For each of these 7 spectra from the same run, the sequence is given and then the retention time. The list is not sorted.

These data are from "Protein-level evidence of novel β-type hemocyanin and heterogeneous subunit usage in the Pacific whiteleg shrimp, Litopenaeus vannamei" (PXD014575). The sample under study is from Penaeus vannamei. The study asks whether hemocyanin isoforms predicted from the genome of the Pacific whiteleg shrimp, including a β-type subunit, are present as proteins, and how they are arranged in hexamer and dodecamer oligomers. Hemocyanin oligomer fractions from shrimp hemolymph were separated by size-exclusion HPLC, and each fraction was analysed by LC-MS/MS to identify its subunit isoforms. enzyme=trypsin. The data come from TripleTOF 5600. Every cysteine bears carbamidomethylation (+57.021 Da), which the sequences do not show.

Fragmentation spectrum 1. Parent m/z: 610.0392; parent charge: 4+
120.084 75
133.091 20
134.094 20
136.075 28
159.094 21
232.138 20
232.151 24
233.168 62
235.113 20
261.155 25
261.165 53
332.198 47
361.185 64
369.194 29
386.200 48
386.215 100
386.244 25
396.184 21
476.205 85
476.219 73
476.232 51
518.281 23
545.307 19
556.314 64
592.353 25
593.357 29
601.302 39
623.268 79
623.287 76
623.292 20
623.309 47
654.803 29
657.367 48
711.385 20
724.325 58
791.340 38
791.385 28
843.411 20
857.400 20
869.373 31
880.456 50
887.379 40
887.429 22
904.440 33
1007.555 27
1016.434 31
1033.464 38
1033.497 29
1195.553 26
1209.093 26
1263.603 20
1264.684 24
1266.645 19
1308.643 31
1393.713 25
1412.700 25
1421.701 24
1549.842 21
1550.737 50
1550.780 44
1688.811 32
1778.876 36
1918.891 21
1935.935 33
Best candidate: IFAWPHRDNNGIEYTFDEGR
Confidence: very high, 99%
Fragment ions: 120.084: imm F, 136.075: imm Y, 159.094: imm W, 232.138: y2, 233.168: a2, 261.155: b2, 332.198: b3, 361.185: y3, 476.205: y4, 518.281: b4, 623.287: y5, 654.803: b11++, 724.325: y6, 857.400: b14++, 869.373: y7-H2O, 887.379: y7, 1016.434: y8, 1308.643: b11, 1393.713: a12, 1421.701: b12, 1550.737: b13
Retention time: 18.7 min

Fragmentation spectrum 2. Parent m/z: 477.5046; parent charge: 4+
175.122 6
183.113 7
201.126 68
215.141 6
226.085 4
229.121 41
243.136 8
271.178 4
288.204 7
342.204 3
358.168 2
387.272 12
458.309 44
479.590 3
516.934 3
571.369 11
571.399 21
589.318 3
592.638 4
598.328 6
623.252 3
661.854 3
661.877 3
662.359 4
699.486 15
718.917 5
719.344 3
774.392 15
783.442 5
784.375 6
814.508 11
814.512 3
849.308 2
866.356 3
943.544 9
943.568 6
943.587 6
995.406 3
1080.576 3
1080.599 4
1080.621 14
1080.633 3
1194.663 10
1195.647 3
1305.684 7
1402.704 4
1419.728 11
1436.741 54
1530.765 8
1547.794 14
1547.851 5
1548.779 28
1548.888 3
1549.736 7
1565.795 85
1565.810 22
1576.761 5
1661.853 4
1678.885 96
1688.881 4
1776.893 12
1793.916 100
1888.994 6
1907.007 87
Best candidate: IDIENQNHEDKLAVIR
Confidence: very high, 99%
Fragment ions: 175.122: y1, 201.126: a2, 215.141: internal IE-CO, 229.121: b2, 243.136: internal IE, 271.178: y2-NH3, 288.204: y2, 342.204: b3, 387.272: y3, 458.309: y4, 479.590: y12+++, 571.399: y5, 589.318: y10-NH3++, 661.854: y11++, 662.359: y11++ isotope, 699.486: y6, 774.392: y13-H2O++, 814.512: y7, 943.568: y8, 1080.621: y9, 1194.663: y10, 1305.684: y11-NH3, 1419.728: y12-NH3, 1436.741: y12, 1547.794: y13-H2O, 1548.779: y13-NH3, 1565.810: y13, 1661.853: y14-NH3, 1678.885: y14, 1776.893: y15-NH3, 1793.916: y15, 1907.007: parent
Retention time: 14.6 min

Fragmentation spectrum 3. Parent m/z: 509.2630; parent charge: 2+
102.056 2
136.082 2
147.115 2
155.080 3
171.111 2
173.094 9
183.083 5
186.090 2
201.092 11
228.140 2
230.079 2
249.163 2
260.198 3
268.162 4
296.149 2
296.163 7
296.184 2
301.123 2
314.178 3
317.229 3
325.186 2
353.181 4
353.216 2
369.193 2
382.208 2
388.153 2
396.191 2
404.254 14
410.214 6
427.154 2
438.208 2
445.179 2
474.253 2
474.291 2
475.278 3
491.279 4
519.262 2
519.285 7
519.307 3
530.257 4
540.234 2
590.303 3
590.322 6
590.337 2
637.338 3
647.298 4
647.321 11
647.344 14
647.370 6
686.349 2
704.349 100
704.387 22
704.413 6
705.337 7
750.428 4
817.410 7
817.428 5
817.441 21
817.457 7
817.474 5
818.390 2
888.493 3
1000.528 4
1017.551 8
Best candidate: EALGGADSGLK
Confidence: very high, 99%
Fragment ions: 102.056: a1, 147.115: y1, 173.094: a2, 186.090: internal GGA, 201.092: b2, 260.198: y2, 296.163: b3-H2O, 314.178: b3, 353.181: b4-H2O, 404.254: y4, 410.214: b5-H2O, 519.285: y5, 590.322: y6, 647.344: y7, 686.349: y8-H2O, 817.441: y9, 888.493: y10
Retention time: 12.0 min

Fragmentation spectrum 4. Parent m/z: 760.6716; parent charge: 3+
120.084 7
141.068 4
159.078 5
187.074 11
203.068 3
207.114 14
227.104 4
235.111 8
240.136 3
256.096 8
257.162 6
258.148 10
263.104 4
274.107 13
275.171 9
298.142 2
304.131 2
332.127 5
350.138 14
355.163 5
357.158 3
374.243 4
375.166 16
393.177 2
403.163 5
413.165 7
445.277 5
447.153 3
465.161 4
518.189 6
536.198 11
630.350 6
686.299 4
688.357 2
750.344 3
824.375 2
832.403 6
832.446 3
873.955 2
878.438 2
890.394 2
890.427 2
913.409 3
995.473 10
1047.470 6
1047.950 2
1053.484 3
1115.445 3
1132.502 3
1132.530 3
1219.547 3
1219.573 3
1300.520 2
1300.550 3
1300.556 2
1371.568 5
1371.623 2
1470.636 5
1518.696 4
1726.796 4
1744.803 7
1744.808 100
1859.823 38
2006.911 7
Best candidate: ADSFDPEADLSHYSDGGAAVQK
Confidence: very high, 99%
Fragment ions: 120.084: imm F, 159.078: a2, 187.074: b2, 227.104: internal PE, 256.096: b3-H2O, 257.162: y2-H2O, 258.148: y2-NH3, 274.107: b3, 275.171: y2, 374.243: y3, 403.163: b4-H2O, 413.165: internal DPEA, 445.277: y4, 465.161: internal DSFD, 518.189: b5-H2O, 536.198: b5, 630.350: y7, 824.375: y16++, 832.403: y9, 995.473: y10, 1047.470: y20++, 1132.530: y11, 1219.573: y12, 1518.696: y15, 1726.796: y17-H2O, 1744.808: y17, 1859.823: y18, 2006.911: y19
Retention time: 17.1 min

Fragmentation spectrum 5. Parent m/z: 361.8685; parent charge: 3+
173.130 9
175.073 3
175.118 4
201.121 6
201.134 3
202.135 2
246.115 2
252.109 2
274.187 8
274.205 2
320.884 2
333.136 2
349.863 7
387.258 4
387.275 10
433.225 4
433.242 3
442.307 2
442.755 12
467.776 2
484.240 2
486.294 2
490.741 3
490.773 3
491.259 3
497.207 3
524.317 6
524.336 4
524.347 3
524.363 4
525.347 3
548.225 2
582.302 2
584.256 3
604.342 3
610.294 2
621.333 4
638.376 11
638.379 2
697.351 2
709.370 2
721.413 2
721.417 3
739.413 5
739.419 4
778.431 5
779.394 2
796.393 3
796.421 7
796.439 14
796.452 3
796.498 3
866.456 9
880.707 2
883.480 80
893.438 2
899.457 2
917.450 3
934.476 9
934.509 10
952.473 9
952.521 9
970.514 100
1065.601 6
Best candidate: LSSGTNHIVR
Confidence: very high, 99%
Fragment ions: 173.130: a2, 175.073: internal SS, 175.118: y1, 201.121: b2, 252.109: internal NH, 274.187: y2, 387.275: y3, 433.242: y8-H2O++, 524.336: y4, 638.376: y5, 721.413: y6-H2O, 739.419: y6, 778.431: y7-H2O, 796.439: y7, 866.456: y8-NH3, 883.480: y8, 970.514: y9
Retention time: 8.9 min

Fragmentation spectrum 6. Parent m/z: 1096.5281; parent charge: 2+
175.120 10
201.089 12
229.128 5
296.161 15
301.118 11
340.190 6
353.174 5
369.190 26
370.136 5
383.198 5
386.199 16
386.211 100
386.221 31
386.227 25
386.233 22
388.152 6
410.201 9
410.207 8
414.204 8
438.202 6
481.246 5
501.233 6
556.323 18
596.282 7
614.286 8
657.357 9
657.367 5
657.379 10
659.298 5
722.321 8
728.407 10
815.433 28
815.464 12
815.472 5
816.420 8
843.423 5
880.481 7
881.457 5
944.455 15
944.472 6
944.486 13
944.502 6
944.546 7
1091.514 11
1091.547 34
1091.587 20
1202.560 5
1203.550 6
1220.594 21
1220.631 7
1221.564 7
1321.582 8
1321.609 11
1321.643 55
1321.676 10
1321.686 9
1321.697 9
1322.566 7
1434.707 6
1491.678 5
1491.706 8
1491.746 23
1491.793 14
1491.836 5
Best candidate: EALGGADSGLTEFESATGIPNR
Confidence: very high, 99%
Fragment ions: 175.120: y1, 201.089: b2, 296.161: b3-H2O, 369.190: y3-NH3, 386.211: y3, 410.201: b5-H2O, 481.246: b6-H2O, 556.323: y5, 614.286: b7, 657.367: y6, 728.407: y7, 815.433: y8, 944.486: y9, 1091.547: y10, 1202.560: y11-H2O, 1203.550: y11-NH3, 1220.594: y11, 1321.643: y12, 1434.707: y13, 1491.746: y14
Retention time: 20.0 min

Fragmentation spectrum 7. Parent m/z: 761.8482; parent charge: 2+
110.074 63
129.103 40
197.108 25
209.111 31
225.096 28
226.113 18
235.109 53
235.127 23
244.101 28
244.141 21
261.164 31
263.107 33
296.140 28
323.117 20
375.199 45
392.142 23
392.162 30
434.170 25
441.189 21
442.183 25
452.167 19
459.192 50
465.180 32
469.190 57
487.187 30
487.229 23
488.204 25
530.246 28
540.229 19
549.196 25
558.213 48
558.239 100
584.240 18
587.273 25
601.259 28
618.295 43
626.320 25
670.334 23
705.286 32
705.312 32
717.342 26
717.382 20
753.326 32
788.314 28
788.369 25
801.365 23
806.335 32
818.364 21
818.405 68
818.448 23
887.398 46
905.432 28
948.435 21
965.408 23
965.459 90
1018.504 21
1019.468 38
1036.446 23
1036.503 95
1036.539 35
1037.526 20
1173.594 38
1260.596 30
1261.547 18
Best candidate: DFSHAFTVNENNK
Confidence: very high, 99%
Fragment ions: 110.074: imm H, 129.103: y1-H2O, 235.109: a2, 263.107: b2, 375.199: y3, 469.190: b4-H2O, 487.187: b4, 540.229: b5-H2O, 558.239: b5, 601.259: y5-NH3, 618.295: y5, 705.286: b6, 717.342: y6, 753.326: parent-NH3++, 801.365: y7-NH3, 806.335: b7, 818.405: y7, 887.398: b8-H2O, 905.432: b8, 948.435: y8-NH3, 965.459: y8, 1018.504: y9-H2O, 1019.468: b9, 1036.503: y9, 1260.596: y11
Retention time: 15.1 min